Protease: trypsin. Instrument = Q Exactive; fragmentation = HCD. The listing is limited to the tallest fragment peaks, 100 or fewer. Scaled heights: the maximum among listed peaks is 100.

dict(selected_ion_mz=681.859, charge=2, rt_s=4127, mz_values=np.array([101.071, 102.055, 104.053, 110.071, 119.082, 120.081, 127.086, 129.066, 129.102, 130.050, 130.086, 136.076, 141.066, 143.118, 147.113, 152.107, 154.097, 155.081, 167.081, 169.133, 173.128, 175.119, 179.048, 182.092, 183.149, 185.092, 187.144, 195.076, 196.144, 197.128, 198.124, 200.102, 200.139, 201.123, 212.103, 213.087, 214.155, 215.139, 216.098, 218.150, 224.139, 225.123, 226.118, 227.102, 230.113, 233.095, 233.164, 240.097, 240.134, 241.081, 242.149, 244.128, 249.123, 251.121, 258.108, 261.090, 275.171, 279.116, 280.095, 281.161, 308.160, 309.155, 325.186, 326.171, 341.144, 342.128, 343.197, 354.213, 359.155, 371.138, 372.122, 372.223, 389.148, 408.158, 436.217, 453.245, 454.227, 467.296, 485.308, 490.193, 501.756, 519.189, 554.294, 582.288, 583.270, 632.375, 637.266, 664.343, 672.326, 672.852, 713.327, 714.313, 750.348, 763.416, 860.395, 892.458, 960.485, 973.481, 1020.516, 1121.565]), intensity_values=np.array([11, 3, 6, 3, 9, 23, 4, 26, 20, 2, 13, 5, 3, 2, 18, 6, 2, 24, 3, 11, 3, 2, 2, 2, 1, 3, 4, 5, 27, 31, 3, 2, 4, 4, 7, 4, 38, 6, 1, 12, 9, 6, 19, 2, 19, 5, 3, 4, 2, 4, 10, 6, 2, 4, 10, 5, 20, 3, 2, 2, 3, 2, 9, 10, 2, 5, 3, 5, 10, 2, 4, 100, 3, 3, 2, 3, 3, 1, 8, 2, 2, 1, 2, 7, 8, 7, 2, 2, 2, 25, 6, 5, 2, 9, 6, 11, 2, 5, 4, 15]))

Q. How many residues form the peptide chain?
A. Peptide length = 12 residues.

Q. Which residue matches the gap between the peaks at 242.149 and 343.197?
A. Observed difference: 101.048. Matching residue: threonine (T). Residue mass: 101.048.

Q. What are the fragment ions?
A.
- 147.113: y1 +K
- 218.150: y2 +A
- 275.171: y3 +G
- 372.223: y4 +P
- 485.308: y5 +I
- 632.375: y6 +F
- 763.416: y7 +M
- 892.458: y8 +E
- 1020.516: y9 +Q
- 1121.565: y10 +T
- 242.149: b2 +QI
- 343.197: b3 +T
- 129.102: y1-H2O
- 130.086: y1-NH3
- 200.139: y2-H2O
- 201.123: y2-NH3
- 354.213: y4-H2O
- 501.756: y9-H2O²⁺
- 224.139: b2-H2O
- 225.123: b2-NH3
- 325.186: b3-H2O
- 326.171: b3-NH3
- 453.245: b4-H2O
- 454.227: b4-NH3
- 582.288: b5-H2O
- 583.270: b5-NH3
- 713.327: b6-H2O
- 714.313: b6-NH3
- 860.395: b7-H2O
- 973.481: b8-H2O
- 101.071: a1
- 214.155: a2
- 672.852: prec-H2O²⁺
- 127.086: int. PG-CO
- 129.066: int. GA
- 155.081: int. PG
- 187.144: int. IT-CO
- 197.128: int. IT-H2O
- 212.103: int. TQ-H2O
- 215.139: int. IT
- 226.118: int. PGA
- 230.113: int. TQ
- 233.095: int. EM-CO
- 240.097: int. QE-H2O
- 251.121: int. MF-CO
- 258.108: int. QE
- 261.090: int. EM
- 279.116: int. MF
- 341.144: int. TQE-H2O
- 359.155: int. TQE
- 371.138: int. QEM-H2O
- 389.148: int. QEM
- 408.158: int. EMF
- 490.193: int. TQEM
- 102.055: imm(E)
- 104.053: imm(M)
- 120.081: imm(F)

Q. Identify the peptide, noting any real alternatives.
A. QITQEMFIPGAK (confidence 99%)

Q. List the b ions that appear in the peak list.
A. b2 and b3.